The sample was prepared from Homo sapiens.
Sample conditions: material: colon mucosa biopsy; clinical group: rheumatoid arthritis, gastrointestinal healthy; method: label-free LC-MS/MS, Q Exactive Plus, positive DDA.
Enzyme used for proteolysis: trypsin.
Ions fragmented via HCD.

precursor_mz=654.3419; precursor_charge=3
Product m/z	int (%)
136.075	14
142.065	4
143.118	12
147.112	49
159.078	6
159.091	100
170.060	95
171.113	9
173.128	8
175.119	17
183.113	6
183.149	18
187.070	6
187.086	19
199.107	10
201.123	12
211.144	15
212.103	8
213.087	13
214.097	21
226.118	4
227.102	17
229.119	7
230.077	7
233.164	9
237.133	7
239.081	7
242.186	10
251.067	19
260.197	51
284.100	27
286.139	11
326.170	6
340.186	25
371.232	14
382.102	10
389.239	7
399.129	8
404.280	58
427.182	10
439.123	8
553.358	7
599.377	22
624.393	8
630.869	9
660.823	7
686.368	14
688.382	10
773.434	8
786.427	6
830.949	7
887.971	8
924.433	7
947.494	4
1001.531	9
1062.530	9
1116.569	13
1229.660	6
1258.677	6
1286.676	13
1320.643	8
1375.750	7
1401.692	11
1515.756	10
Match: WNDGLDQYRLTPLELK, very high
Modifications: none | Monoisotopic mass: 1960.0054 Da | Precursor error: -0.8 ppm | Protein match: Bifunctional 3'-phosphoadenosine 5'-phosphosulfate synthase 2 (PAPSS2, O95340) | Species: Homo sapiens | Order not shown by the fragments: G4-L5, Q7-T11, P12-L13
Peak annotations: imm Y 136.08 | y1 147.11 | imm W 159.09 | y2-H2O 242.19 | y2 260.20 | b2-NH3 284.10 | DGL internal 286.14 | PLE internal 340.19 | y3-H2O 371.23 | y3 389.24 | b3-NH3 399.13 | y5 599.38 | y10^2 630.87 | y11^2 688.38 | y13^2 773.43 | y14^2 830.95 | y15^2 887.97 | y11 1375.75